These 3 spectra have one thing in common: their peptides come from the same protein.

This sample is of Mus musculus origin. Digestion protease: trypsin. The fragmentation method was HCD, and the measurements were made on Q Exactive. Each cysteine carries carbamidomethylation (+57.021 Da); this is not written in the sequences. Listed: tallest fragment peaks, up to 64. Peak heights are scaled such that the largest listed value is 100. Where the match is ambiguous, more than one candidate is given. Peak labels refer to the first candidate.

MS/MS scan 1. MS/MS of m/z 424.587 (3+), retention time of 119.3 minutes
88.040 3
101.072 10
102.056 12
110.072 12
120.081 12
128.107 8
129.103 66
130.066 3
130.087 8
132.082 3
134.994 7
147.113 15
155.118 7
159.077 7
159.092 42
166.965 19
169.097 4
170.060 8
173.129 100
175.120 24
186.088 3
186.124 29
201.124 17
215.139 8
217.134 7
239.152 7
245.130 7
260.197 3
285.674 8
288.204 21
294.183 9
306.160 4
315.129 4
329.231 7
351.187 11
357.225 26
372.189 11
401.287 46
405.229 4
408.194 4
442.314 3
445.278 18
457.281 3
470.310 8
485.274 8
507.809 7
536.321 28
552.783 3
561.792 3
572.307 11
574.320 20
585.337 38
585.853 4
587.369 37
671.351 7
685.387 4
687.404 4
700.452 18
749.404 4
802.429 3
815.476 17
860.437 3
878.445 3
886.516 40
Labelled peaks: y1 +R = 175.12; y2 +I = 288.20; y3 +L = 401.29; y4 +W = 587.37; y4(2+) = 294.18; y5 +I = 700.45; y6 +D = 815.48; y7 +A = 886.52; y8(2+) +K = 507.81; y9(2+) +G = 536.32; y10(2+) +V = 585.85; b2 +TV = 201.12; b5 +GKA = 457.28; b6 +D = 572.31; b7 +I = 685.39; y4-17(2+) = 285.67; a2 = 173.13; int GK = 186.12; int GKAD = 372.19; immonium D = 88.04; immonium W = 159.09
Top candidate: TVGKADIWLIR, probability 99%

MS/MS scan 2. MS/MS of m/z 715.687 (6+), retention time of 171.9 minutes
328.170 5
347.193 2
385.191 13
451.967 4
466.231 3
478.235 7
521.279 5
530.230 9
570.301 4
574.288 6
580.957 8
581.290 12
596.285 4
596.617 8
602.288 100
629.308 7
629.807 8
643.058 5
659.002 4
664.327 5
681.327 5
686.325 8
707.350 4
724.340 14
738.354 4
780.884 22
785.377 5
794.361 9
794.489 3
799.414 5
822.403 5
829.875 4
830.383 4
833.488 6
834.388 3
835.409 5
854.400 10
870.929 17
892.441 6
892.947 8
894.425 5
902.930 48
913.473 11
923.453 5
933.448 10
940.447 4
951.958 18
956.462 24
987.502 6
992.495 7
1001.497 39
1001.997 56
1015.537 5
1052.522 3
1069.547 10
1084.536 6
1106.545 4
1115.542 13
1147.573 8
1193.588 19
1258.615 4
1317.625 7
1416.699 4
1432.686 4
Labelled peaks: y3 +EAK = 347.19; y4 +M = 478.24; y6 +AH = 686.33; y7 +I = 799.41; y10 +PHN = 1147.57; y10(2+) = 574.29; y13(2+) +GDQ = 724.34; y14(2+) +L = 780.88; y15(2+) +M[Oxidation] = 854.40; y16(2+) +P = 902.93; y16(3+) = 602.29; b5 = 570.30; b10 = 956.46; b11 +I = 1069.55; b13(2+) +YE = 681.33; b14 +A = 1432.69; b17(2+) +IYH = 923.45; b18(2+) +G = 951.96; b19(2+) +V = 1001.50; b21(2+) +PM = 1115.54; b23(2+) +VG = 1193.59; y11-17 = 1258.62; y11-18(2+) = 629.31; y11-17(2+) = 629.81; y15-64(2+) = 822.40; y16-64(2+) = 870.93; y16-17(2+) = 894.43; b11-17 = 1052.52; b19-18(2+) = 992.50; b21-18(2+) = 1106.55; int VPM = 328.17; int GVPM = 385.19; int PM[Oxidation]LGD = 530.23; b19(2+)+i = 1002.00
Top candidate: AFITHGGTNGIYEAIYHGVPMVGVPM[Oxidation]LGDQPHNIAHMEAK, probability 99%

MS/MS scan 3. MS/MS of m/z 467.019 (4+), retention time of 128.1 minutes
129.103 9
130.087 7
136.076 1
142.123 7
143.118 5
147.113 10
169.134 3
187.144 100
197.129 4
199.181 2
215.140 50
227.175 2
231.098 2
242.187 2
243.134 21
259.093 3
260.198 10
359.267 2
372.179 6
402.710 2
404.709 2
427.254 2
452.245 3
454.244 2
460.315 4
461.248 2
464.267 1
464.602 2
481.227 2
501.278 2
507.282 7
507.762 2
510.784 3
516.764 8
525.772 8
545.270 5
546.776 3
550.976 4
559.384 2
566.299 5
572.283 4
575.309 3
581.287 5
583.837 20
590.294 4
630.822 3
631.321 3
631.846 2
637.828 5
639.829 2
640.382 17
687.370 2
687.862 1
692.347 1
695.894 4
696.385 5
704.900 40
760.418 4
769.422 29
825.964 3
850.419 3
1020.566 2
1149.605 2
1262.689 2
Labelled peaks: y1 +K = 147.11; y2 +L = 260.20; y3 +V = 359.27; y4 +T = 460.32; y5 +V = 559.38; y11(2+) = 583.84; y12(2+) +L = 640.38; y12(3+) = 427.25; y13(2+) +E = 704.90; y14(2+) +E = 769.42; y15(2+) +L = 825.96; y15(3+) = 550.98; b2 +TI = 215.14; y1-18 = 129.10; y1-17 = 130.09; y2-18 = 242.19; y13-18(2+) = 695.89; y13-17(2+) = 696.39; y14-18(2+) = 760.42; b2-18 = 197.13; a2 = 187.14; int IL-28 = 199.18; int IL = 227.18; int EE-28 = 231.10; int LE = 243.13; int EE = 259.09; int LEE = 372.18
Top candidate: TILEELGARGHEVTVLK, probability 99%

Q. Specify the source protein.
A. UDP-glucuronosyltransferase 2A3 (Ugt2a3, Q8BWQ1).

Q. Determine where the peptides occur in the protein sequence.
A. TILEELGARGHEVTVLK (41-57), TVGKADIWLIR (249-259), AFITHGGTNGIYEAIYHGVPMVGVPMLGDQPHNIAHMEAK (370-409).

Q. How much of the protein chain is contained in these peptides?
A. They cover 13% of the protein, 68 of its 534 residues.